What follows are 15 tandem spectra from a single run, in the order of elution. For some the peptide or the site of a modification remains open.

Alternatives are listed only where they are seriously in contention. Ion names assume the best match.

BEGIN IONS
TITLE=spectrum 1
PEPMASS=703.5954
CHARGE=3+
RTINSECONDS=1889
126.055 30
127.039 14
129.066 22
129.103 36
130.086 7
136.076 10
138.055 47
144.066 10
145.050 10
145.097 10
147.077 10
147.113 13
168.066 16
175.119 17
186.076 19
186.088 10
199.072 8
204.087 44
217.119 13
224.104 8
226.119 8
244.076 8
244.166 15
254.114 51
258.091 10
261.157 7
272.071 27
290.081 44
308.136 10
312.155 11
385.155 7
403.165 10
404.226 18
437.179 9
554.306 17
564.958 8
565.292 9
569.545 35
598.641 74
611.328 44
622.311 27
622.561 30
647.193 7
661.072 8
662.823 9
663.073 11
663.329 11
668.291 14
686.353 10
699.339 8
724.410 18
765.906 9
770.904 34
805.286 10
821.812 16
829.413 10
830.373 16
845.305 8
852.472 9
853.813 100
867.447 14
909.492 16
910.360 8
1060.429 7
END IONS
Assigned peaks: 147.113 (y1) | 244.166 (y2) | 1060.429 (y9) | 805.286 (y13²⁺) | 853.813 (y14²⁺) | 569.545 (y14³⁺) | 910.360 (y15²⁺) | 290.081 (b2) | 403.165 (b3) | 129.103 (y1-H2O) | 130.086 (y1-NH3) | 821.812 (y14-CH4SO²⁺) | 845.305 (y14-NH3²⁺) | 272.071 (b2-H2O) | 385.155 (b3-H2O) | 647.193 (int(PC[Carbamidomethyl]NC[Carbamidomethyl]N[Deamidated]))
Suggested sequence: EC[Carbamidomethyl]IPC[Carbamidomethyl]NC[Carbamidomethyl]N[Deamidated]GHSNM[Oxidation]C[Carbamidomethyl]NPK (prob. 65%) / EC[Carbamidomethyl]IPC[Carbamidomethyl]N[Deamidated]C[Carbamidomethyl]NGHSNM[Oxidation]C[Carbamidomethyl]NPK (prob. 15%)
Positional isomers that this scan does not fully resolve.

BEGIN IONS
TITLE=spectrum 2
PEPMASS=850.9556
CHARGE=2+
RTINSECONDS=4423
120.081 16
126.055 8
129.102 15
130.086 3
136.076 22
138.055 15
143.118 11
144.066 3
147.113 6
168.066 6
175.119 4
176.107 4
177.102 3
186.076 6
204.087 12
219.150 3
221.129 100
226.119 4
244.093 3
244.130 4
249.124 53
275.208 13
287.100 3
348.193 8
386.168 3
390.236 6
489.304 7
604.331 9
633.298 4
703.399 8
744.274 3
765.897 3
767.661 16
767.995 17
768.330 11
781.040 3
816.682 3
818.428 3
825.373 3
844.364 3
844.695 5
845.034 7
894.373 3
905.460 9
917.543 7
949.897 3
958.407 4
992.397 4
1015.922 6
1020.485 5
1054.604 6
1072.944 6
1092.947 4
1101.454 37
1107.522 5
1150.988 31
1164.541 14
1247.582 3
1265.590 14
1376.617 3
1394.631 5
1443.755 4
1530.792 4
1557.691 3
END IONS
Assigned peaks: 175.119 (y1) | 917.543 (y9) | 1054.604 (y10) | 1443.755 (y15) | 1530.792 (y16) | 765.897 (y16²⁺) | 143.118 (a1)
Suggested sequence: [Carbamidomethyl]-ISSSGSAHSLVITSAAR (prob. 40%)

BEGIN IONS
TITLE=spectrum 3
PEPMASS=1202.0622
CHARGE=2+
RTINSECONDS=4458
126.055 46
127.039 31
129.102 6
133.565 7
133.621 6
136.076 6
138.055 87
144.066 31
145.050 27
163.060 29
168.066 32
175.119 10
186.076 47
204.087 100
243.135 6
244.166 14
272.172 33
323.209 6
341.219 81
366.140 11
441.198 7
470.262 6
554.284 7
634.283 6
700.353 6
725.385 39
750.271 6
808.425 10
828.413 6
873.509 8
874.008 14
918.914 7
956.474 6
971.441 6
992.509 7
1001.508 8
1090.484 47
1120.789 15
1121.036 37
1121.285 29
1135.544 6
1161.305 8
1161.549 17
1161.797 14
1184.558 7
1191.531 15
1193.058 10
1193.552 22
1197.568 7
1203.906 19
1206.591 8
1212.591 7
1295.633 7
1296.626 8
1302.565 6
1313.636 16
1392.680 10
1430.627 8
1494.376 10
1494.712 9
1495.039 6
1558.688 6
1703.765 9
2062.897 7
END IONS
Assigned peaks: 244.166 (y2) | 341.219 (y3) | 470.262 (y4) | 725.385 (y7) | 1090.484 (y10) | 1191.531 (y11) | 1703.765 (y16) | 243.135 (b2) | 700.353 (b6) | 828.413 (b8) | 956.474 (b9) | 1212.591 (b11) | 1313.636 (b12) | 2062.897 (b19) | 129.102 (y1-H2O) | 323.209 (y3-H2O) | 808.425 (y8-H3PO4) | 992.509 (y10-H3PO4) | 1302.565 (y12-NH3) | 1430.627 (y13-NH3) | 1558.688 (y14-NH3) | 441.198 (b4-H2O) | 554.284 (b5-H2O) | 1295.633 (b12-H2O) | 1392.680 (b13-H2O) | 1193.058 (precursor-H2O²⁺) | 1193.552 (precursor-NH3²⁺) | 1296.626 (b12-H2O isotope)
Suggested sequence: ELESLQGAQQQTPST[Phospho]PSAEPPK (prob. 85%) / ELESLQGAQQQTPS[Phospho]TPSAEPPK (prob. 15%)
Positional isomers that this scan does not fully resolve.

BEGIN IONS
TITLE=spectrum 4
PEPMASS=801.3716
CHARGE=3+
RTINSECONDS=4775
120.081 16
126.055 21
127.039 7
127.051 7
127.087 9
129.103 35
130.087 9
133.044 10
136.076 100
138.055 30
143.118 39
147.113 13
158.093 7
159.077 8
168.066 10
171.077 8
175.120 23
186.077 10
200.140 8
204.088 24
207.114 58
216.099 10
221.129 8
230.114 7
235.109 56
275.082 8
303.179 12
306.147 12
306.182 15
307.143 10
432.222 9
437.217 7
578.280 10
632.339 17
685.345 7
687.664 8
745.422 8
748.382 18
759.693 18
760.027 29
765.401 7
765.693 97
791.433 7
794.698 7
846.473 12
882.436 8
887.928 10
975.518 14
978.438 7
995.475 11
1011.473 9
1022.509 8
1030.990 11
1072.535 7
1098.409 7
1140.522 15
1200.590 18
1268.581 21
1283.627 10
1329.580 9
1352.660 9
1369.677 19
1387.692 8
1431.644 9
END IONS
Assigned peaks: 147.113 (y1) | 1011.473 (y7) | 1352.660 (y10) | 129.103 (y1-H2O) | 130.087 (y1-NH3) | 120.081 (Imm-F) | 133.044 (Imm-C(cam)) | 136.076 (Imm-Y)
Suggested sequence: SPN[Deamidated]YPNPYDIDLNC[Carbamidomethyl]KWEFK via the M+1 peak (prob. 30%) / SPNYPN[Deamidated]PYDIDLNC[Carbamidomethyl]KWEFK via the M+1 peak (prob. 20%) / SPNYPNPYDIDLNC[Carbamidomethyl]KWEFK via the M+2 peak (prob. 10%)
The extra dalton could be deamidation or an isotope peak.

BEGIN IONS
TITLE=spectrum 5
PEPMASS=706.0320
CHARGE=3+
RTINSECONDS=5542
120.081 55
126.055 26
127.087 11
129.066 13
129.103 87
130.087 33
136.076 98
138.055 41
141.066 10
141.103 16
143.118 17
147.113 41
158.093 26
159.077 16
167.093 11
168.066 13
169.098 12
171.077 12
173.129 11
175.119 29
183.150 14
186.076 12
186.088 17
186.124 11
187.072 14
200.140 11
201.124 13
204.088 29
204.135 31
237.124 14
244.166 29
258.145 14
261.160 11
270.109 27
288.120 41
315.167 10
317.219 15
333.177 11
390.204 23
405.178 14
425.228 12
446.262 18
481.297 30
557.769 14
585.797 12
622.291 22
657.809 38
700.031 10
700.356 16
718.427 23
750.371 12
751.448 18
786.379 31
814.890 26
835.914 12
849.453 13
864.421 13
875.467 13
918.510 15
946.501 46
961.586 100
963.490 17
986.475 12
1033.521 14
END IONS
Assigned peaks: 147.113 (y1) | 333.177 (y2) | 167.093 (y2²⁺) | 446.262 (y3) | 1033.521 (y9) | 875.467 (b7) | 946.501 (b8) | 585.797 (b10²⁺) | 786.379 (b14²⁺) | 835.914 (b15²⁺) | 129.103 (y1-H2O) | 130.087 (y1-NH3) | 315.167 (y2-H2O) | 127.087 (b2-NH3²⁺) | 918.510 (a8) | 700.031 (precursor-H2O³⁺) | 700.356 (precursor-NH3³⁺) | 120.081 (Imm-F)
Suggested sequence: LREEVTFAHSSANEVLE[Carbamidomethyl]K (prob. 40%)

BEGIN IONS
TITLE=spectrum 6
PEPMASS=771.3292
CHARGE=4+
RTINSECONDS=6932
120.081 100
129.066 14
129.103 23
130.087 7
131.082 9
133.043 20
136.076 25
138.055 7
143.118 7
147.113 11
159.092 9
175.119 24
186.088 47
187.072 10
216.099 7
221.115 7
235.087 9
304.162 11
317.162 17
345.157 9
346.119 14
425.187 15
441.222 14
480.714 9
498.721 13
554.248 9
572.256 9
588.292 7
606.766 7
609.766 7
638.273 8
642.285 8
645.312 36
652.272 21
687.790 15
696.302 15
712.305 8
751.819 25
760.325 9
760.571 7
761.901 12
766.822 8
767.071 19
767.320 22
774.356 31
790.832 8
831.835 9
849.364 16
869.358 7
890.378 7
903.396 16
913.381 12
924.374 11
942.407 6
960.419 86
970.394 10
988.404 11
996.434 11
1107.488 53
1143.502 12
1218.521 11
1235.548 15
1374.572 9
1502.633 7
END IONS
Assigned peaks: 175.119 (y1) | 304.162 (y2) | 441.222 (y3) | 221.115 (y3²⁺) | 588.292 (y4) | 645.312 (y5) | 774.356 (y6) | 903.396 (y7) | 960.419 (y8) | 480.714 (y8²⁺) | 1107.488 (y9) | 554.248 (y9²⁺) | 1235.548 (y10) | 790.832 (y13²⁺) | 890.378 (y15²⁺) | 970.394 (y16²⁺) | 913.381 (y22³⁺) | 345.157 (b2) | 712.305 (b5) | 849.364 (b6) | 425.187 (b6²⁺) | 996.434 (b7) | 498.721 (b7²⁺) | 1143.502 (b8) | 572.256 (b8²⁺) | 652.272 (b9²⁺) | 1374.572 (b10) | 687.790 (b10²⁺) | 1502.633 (b11) | 751.819 (b11²⁺) | 831.835 (b12²⁺) | 924.374 (b14²⁺) | 988.404 (b15²⁺) | 942.407 (y8-H2O) | 1218.521 (y10-NH3) | 609.766 (y10-NH3²⁺) | 131.082 (a1) | 317.162 (a2) | 766.822 (precursor-H2O⁴⁺) | 767.071 (precursor-NH3⁴⁺) | 186.088 (int(GQ)) | 187.072 (int(GE)) | 346.119 (int(QC[Carbamidomethyl]G)) | 120.081 (Imm-F) | 133.043 (Imm-C(cam)) | 159.092 (Imm-W) | 767.320 (precursor-NH3⁴⁺ isotope)
Suggested sequence: [Carbamidomethyl]-TWHTEHFFC[Carbamidomethyl]AQC[Carbamidomethyl]GQQFGEEGFHER (prob. 70%)

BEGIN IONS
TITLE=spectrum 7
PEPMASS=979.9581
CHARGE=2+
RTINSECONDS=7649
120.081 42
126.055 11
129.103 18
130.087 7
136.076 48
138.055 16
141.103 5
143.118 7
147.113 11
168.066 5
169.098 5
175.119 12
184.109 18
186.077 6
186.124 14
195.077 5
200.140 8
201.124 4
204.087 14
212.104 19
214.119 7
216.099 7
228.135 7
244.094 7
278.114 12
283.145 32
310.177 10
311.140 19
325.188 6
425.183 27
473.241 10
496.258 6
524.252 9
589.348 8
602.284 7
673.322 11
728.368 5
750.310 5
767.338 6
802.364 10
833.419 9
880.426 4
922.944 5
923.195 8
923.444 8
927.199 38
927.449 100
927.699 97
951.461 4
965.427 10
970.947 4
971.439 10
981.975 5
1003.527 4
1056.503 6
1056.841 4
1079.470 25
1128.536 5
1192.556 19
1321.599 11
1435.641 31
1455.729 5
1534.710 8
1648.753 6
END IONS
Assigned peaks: 147.113 (y1) | 310.177 (y2) | 473.241 (y3) | 602.284 (y4) | 673.322 (y5) | 802.364 (y6) | 965.427 (y7) | 1079.470 (y8) | 1192.556 (y9) | 1321.599 (y10) | 1435.641 (y11) | 1534.710 (y12) | 1648.753 (y13) | 311.140 (b2) | 425.183 (b3) | 524.252 (b4) | 767.338 (b6) | 880.426 (b7) | 129.103 (y1-H2O) | 130.087 (y1-NH3) | 750.310 (b6-NH3) | 283.145 (a2) | 496.258 (a4) | 970.947 (precursor-H2O²⁺) | 971.439 (precursor-NH3²⁺) | 186.124 (int(NV-CO)) | 200.140 (int(IN-CO)) | 214.119 (int(NV)) | 216.099 (int(NE-CO)) | 228.135 (int(IN)) | 244.094 (int(NE)) | 278.114 (int(YN)) | 120.081 (Imm-F) | 136.076 (Imm-Y)
Suggested sequence: FYNVNEINYEAEYYK (prob. 99%)

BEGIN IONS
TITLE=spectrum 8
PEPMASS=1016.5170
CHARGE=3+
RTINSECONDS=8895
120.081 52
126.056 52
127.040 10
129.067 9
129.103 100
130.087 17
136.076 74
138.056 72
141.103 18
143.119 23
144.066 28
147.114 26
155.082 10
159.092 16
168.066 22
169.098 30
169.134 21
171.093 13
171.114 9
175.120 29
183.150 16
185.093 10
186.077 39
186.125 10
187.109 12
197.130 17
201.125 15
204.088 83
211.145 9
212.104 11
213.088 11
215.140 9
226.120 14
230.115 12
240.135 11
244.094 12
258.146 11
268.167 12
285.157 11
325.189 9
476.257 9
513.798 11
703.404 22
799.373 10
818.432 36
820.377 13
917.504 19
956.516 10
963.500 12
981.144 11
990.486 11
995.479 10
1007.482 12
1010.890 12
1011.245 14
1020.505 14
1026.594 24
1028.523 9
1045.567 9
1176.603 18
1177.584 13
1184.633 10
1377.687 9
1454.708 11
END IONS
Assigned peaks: 147.114 (y1) | 703.404 (y6) | 818.432 (y7) | 917.504 (y8) | 1045.567 (y9) | 1176.603 (y10) | 956.516 (b8) | 1184.633 (b10) | 129.103 (y1-H2O) | 130.087 (y1-NH3) | 258.146 (y2-H2O) | 1028.523 (y9-NH3) | 1377.687 (b24-NH3²⁺)
Suggested sequence: KIQTIENELDQTQESLMQVN[Deamidated]GKLEEK via the M+1 peak (prob. 65%)

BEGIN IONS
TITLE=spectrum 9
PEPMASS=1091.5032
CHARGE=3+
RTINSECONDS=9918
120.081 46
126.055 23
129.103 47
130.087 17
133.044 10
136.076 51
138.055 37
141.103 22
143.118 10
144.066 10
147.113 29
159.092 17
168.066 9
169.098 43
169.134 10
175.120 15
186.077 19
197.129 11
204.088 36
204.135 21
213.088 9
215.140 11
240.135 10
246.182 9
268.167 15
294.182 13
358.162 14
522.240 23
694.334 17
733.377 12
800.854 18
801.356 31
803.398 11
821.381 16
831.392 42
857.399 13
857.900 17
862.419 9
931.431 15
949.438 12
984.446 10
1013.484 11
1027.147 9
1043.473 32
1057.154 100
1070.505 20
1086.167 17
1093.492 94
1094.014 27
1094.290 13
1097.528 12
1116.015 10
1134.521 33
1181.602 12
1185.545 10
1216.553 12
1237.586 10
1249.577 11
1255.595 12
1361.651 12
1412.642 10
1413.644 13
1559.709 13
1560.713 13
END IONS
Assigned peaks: 147.113 (y1) | 246.182 (y2) | 733.377 (y7) | 862.419 (y8) | 1249.577 (y11) | 1412.642 (y12) | 1559.709 (y13) | 694.334 (b6) | 831.392 (b7) | 1043.473 (b9) | 522.240 (b9²⁺) | 800.854 (b14²⁺) | 857.399 (b15²⁺) | 129.103 (y1-H2O) | 130.087 (y1-NH3) | 803.398 (a7) | 120.081 (Imm-F) | 133.044 (Imm-C(cam)) | 136.076 (Imm-Y) | 801.356 (b14²⁺ isotope) | 857.900 (b15²⁺ isotope) | 1413.644 (y12 isotope) | 1560.713 (y13 isotope)
Suggested sequence: RN[Deamidated]GFFAHPDPSVC[Carbamidomethyl]NIFYNC[Carbamidomethyl]IEGEATEVK (prob. 85%)

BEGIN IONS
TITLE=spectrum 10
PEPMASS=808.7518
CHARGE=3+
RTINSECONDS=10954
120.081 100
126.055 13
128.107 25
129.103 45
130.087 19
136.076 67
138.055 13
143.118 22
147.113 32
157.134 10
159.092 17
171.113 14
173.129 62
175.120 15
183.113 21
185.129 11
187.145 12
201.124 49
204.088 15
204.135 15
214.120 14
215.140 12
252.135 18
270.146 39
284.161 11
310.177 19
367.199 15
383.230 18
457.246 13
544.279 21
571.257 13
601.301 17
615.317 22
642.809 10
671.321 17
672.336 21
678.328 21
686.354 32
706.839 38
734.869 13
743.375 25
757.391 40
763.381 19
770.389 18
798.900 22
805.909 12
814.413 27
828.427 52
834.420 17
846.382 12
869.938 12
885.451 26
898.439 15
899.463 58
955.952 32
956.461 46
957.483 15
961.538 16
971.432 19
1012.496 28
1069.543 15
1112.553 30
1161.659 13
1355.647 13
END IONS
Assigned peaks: 147.113 (y1) | 310.177 (y2) | 457.246 (y3) | 544.279 (y4) | 615.317 (y5) | 686.354 (y6) | 757.391 (y7) | 828.427 (y8) | 899.463 (y9) | 898.439 (y18²⁺) | 955.952 (y19²⁺) | 1012.496 (y20²⁺) | 1112.553 (y22²⁺) | 201.124 (b2) | 671.321 (b13²⁺) | 706.839 (b14²⁺) | 763.381 (b15²⁺) | 798.900 (b16²⁺) | 834.420 (b17²⁺) | 869.938 (b18²⁺) | 129.103 (y1-H2O) | 130.087 (y1-NH3) | 183.113 (b2-H2O) | 270.146 (b3-H2O) | 383.230 (b4-H2O) | 173.129 (a2) | 157.134 (int(AL-CO)) | 185.129 (int(AL)) | 214.120 (int(AAA)) | 120.081 (Imm-F) | 136.076 (Imm-Y) | 956.461 (y19²⁺ isotope)
Suggested sequence: VTSLIDSGSH[Carbamidomethyl]SAEALAAAAASFYK (prob. 40%) / VTSLIDSGSHSAE[Carbamidomethyl]ALAAAAASFYK (prob. 5%)
Positional isomers that this scan does not fully resolve.

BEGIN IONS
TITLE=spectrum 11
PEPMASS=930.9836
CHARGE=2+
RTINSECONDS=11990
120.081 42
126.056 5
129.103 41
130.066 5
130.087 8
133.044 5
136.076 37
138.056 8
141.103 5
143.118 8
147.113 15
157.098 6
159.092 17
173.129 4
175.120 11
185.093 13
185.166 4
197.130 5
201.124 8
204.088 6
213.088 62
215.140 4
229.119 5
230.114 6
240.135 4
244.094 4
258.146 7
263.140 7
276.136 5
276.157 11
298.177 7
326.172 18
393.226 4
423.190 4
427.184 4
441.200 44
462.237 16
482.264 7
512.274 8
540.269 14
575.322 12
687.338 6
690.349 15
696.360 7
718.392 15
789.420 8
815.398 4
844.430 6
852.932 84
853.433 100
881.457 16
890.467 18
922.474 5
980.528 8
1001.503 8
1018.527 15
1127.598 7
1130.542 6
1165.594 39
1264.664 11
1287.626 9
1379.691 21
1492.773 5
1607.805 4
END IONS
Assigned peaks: 147.113 (y1) | 276.157 (y2) | 462.237 (y3) | 575.322 (y4) | 690.349 (y5) | 789.420 (y6) | 890.467 (y7) | 1018.527 (y8) | 1165.594 (y9) | 1264.664 (y10) | 1379.691 (y11) | 1492.773 (y12) | 1607.805 (y13) | 852.932 (y14²⁺) | 157.098 (b2) | 482.264 (b5) | 696.360 (b7) | 130.087 (y1-NH3) | 258.146 (y2-H2O) | 1001.503 (y8-NH3) | 129.103 (a2) | 173.129 (int(TV-CO)) | 185.093 (int(PD-CO)) | 197.130 (int(VP)) | 201.124 (int(TV)) | 213.088 (int(PD)) | 229.119 (int(DI)) | 230.114 (int(QT)) | 276.136 (int(FQ)) | 326.172 (int(PDI)) | 441.200 (int(PDID)) | 540.269 (int(PDIDV)) | 687.338 (int(PDIDVF)) | 120.081 (Imm-F) | 159.092 (Imm-W) | 853.433 (y14²⁺ isotope)
Suggested sequence: GVPDIDVFQTVDLWEK (prob. 99%)

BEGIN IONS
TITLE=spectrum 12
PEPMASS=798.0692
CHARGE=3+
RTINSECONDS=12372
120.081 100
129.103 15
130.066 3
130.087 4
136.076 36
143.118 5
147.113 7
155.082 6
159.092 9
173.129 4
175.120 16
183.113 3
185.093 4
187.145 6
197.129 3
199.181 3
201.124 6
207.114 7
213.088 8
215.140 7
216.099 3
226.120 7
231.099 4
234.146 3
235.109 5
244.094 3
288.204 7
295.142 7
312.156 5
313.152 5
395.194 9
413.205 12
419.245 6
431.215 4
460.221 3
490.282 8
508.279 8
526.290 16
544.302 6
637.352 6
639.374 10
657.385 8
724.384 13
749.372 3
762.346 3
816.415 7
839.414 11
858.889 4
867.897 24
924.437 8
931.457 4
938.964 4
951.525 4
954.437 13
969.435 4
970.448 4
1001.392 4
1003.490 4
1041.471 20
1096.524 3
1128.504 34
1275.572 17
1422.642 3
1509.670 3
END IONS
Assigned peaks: 175.120 (y1) | 288.204 (y2) | 419.245 (y3) | 490.282 (y4) | 637.352 (y5) | 724.384 (y6) | 839.414 (y7) | 954.437 (y8) | 1041.471 (y9) | 1128.504 (y10) | 1275.572 (y11) | 1422.642 (y12) | 1509.670 (y13) | 867.897 (y16²⁺) | 924.437 (y17²⁺) | 231.099 (b2) | 431.215 (b4) | 544.302 (b5) | 657.385 (b6) | 858.889 (y16-H2O²⁺) | 213.088 (b2-H2O) | 312.156 (b3-H2O) | 413.205 (b4-H2O) | 526.290 (b5-H2O) | 639.374 (b6-H2O) | 951.525 (b10-H2O) | 155.082 (int(PG)) | 173.129 (int(TV-CO)) | 183.113 (int(TV-H2O)) | 187.145 (int(TI-CO)) | 197.129 (int(TI-H2O)) | 201.124 (int(TV)) | 207.114 (int(SF-CO)) | 215.140 (int(TI)) | 216.099 (int(GAS)) | 226.120 (int(PGA)) | 235.109 (int(SF)) | 313.152 (int(PGAS)) | 460.221 (int(PGASF)) | 120.081 (Imm-F)
Suggested sequence: ETVTILPGASFFSSDDSFAMIR via the M+1 peak (prob. 99%)

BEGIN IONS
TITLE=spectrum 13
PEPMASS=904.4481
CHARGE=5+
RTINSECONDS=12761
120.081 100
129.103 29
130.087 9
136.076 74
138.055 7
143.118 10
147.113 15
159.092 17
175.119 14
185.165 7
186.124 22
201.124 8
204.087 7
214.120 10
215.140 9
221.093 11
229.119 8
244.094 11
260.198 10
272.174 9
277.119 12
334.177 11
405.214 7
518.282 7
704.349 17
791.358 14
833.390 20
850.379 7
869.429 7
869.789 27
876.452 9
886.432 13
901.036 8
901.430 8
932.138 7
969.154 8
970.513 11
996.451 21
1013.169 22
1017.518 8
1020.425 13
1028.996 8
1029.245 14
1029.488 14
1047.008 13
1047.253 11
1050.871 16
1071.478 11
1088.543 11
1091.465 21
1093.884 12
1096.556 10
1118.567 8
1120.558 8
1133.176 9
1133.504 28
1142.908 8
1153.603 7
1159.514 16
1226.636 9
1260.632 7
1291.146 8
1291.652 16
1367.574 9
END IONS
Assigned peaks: 147.113 (y1) | 260.198 (y2) | 518.282 (y4) | 704.349 (y6) | 833.390 (y7) | 996.451 (y8) | 1159.514 (y9) | 970.513 (y17²⁺) | 1096.556 (y19²⁺) | 1226.636 (y21²⁺) | 1291.146 (y22²⁺) | 932.138 (y24³⁺) | 1013.169 (y26³⁺) | 1050.871 (y27³⁺) | 1093.884 (y28³⁺) | 1142.908 (y29³⁺) | 221.093 (b2) | 334.177 (b3) | 405.214 (b4) | 1020.425 (b10) | 1091.465 (b11) | 1367.574 (b13) | 129.103 (y1-H2O) | 130.087 (y1-NH3) | 186.124 (int(NV-CO)) | 201.124 (int(ID-CO)) | 214.120 (int(NV)) | 229.119 (int(ID)) | 244.094 (int(DQ)) | 277.119 (int(FE)) | 120.081 (Imm-F) | 136.076 (Imm-Y) | 1291.652 (y22²⁺ isotope)
Suggested sequence: YGLAGANDEEAFEIDQNVEFLHDIRAKAAAVYYEADEELK via the M+1 peak (prob. 85%) / YGLAGANDEEAFEIDQN[Deamidated]VEFLHDIRAKAAAVYYEADEELK (prob. 10%)
The extra dalton could be deamidation or an isotope peak.

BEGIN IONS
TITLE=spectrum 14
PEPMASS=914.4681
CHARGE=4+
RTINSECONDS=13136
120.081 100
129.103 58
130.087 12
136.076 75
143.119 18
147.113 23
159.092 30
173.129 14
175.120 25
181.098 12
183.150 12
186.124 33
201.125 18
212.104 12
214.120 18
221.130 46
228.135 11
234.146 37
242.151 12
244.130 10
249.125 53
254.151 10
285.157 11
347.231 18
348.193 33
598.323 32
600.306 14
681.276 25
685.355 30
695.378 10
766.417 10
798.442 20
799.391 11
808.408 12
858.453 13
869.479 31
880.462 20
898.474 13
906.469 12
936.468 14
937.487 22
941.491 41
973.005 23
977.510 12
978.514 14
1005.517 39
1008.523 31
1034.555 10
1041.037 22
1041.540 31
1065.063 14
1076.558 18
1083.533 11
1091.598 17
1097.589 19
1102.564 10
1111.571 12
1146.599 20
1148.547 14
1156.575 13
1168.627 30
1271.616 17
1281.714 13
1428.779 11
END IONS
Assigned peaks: 175.120 (y1) | 1111.571 (y9) | 941.491 (y17²⁺) | 1005.517 (y19²⁺) | 1041.037 (y20²⁺) | 1076.558 (y21²⁺) | 1156.575 (y22²⁺) | 214.120 (b2) | 285.157 (b3) | 600.306 (b6) | 799.391 (b9) | 898.474 (b10) | 1102.564 (b12) | 880.462 (b10-H2O) | 186.124 (a2) | 228.135 (int(VAG)) | 120.081 (Imm-F) | 136.076 (Imm-Y) | 1041.540 (y20²⁺ isotope)
Suggested sequence: [Carbamidomethyl]-GVASEVAGAVFGLQC[Carbamidomethyl]AAGAPLSSMAALAEHYVTHVR (prob. 30%)

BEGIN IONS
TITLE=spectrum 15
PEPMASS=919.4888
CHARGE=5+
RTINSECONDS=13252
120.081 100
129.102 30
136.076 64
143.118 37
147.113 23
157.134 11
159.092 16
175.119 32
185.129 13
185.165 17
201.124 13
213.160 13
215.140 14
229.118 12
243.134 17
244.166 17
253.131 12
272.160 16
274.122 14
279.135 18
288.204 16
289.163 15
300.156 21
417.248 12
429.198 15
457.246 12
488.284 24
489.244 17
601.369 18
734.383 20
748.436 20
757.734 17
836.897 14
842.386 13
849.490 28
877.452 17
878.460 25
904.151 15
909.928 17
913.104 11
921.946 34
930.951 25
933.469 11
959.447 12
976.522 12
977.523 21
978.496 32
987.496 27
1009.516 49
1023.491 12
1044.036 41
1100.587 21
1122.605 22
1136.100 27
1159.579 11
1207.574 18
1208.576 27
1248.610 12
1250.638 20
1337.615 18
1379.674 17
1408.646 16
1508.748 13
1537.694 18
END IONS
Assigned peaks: 175.119 (y1) | 288.204 (y2) | 417.248 (y3) | 488.284 (y4) | 601.369 (y5) | 748.436 (y6) | 849.490 (y7) | 1009.516 (y8) | 1122.605 (y9) | 1508.748 (y12) | 933.469 (y16²⁺) | 243.134 (b2) | 734.383 (b12²⁺) | 930.951 (b15²⁺) | 987.496 (b16²⁺) | 1044.036 (b17²⁺) | 1100.587 (b18²⁺) | 1136.100 (b19²⁺) | 757.734 (b19³⁺) | 921.946 (b15-H2O²⁺) | 978.496 (b16-H2O²⁺) | 215.140 (a2) | 157.134 (int(LA-CO)) | 185.129 (int(LA)) | 185.165 (int(LV-CO)) | 201.124 (int(EV-CO)) | 213.160 (int(LV)) | 229.118 (int(EV)) | 274.122 (int(LC[Carbamidomethyl])) | 120.081 (Imm-F) | 136.076 (Imm-Y)
Suggested sequence: ELEVPHFHHELVYETILLALETINSGVEEQLC[Carbamidomethyl]TFLAELR via the M+1 peak (prob. 90%) / ELEVPHFHHELVYETILLALETIN[Deamidated]SGVEEQLC[Carbamidomethyl]TFLAELR (prob. 5%)
The extra dalton could be deamidation or an isotope peak.

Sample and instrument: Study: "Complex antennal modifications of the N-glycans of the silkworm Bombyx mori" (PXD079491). Sample species: Bombyx mori. Experimental condition: extract: HILIC glycopeptide enrichment, trypsin in-solution digest. Enzymatic digestion was performed using trypsin. Spectra from Q Exactive HF, fragmentation method HCD.